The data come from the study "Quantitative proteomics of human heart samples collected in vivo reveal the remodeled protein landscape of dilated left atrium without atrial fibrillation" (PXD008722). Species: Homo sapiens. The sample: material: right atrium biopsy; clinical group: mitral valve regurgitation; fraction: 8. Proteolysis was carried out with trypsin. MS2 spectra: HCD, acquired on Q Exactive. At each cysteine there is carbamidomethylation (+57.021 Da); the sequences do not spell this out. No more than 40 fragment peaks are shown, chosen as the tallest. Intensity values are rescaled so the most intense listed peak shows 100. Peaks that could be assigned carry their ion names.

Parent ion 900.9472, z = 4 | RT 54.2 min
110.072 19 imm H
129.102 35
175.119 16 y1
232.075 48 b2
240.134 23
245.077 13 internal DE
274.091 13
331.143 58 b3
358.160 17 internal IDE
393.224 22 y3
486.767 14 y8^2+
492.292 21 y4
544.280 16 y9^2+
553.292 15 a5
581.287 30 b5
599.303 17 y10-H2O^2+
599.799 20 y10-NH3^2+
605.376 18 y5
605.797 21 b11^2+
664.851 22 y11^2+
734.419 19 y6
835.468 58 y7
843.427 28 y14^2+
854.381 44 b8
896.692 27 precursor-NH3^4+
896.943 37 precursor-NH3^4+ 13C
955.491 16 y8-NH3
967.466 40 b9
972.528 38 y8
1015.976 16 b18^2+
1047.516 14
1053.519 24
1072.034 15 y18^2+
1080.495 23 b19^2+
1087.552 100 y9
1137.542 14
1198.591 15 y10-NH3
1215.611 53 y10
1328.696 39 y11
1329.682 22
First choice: ACVIHGTDLKDFTSEQIDEILQN[Deamidated]HTEIVFAR
Probability: 99%
Theoretical neutral mass: 3599.7566 Da; Share of listed intensity explained: 87%; Taxon: Homo sapiens; Neutral mass: 3599.760 Da; Residues whose order the peaks leave open: A1-C2, I4-H5, G6-D8, K10-D11, F12-T13, S14-I17, F29-A30